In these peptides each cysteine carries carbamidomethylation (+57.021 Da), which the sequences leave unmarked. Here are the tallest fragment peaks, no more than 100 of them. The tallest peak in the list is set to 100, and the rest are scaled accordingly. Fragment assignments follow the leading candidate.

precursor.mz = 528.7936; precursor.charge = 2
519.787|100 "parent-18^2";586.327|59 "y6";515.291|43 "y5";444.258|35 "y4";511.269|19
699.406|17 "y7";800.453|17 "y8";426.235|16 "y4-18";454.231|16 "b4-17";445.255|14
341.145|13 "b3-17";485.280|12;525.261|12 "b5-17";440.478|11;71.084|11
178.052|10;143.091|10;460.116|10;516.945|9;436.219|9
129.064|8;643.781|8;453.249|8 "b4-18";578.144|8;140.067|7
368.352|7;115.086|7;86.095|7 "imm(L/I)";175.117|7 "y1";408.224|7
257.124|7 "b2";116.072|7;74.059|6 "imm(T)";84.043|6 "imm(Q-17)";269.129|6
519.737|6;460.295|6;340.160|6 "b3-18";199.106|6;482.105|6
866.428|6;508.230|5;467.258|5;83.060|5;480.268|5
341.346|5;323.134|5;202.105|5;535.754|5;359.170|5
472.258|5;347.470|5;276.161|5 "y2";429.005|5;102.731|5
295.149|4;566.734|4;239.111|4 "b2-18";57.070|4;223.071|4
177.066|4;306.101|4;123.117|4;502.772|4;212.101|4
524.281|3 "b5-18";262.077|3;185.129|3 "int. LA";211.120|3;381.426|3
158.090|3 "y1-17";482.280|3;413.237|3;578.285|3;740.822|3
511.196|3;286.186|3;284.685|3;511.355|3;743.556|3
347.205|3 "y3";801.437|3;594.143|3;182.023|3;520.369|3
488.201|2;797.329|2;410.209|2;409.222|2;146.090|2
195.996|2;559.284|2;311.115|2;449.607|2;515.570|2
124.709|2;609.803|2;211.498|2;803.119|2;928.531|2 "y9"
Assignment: QQTLAAPATR
Confidence: confident, 99%
Formula: C44H77N15O15 | Calculated mass: 1055.5724 Da | Cleavages seen: 9 of 9 | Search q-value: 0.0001 | Protein: 2-oxo acid dehydrogenase subunit E2 (pdhC, I3R8Q8) | Position in protein: 193-202 | Organism: Haloferax mediterranei | Neutral mass: 1055.573 Da | Stretches of unproven order: none

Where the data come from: Species of origin: Haloferax mediterranei ATCC 33500. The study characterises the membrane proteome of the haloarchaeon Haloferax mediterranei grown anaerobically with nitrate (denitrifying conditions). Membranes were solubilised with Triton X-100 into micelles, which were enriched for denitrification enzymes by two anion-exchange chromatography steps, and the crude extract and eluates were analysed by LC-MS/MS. Sample conditions: strain: R-4 (ATCC 33500); material: membrane fraction (detergent micelles); genotype: wild type; treatment: anaerobic with 50 mM nitrate (denitrifying); time: 6 days anaerobic incubation; medium: 20% salt water with 0.5% yeast extract; extract: Triton X-100 solubilised membrane proteins; method: reversed-phase peptide LC, positive ESI QTOF, Auto MS/MS. Protein digestion was performed with trypsin. Fragmentation by CID.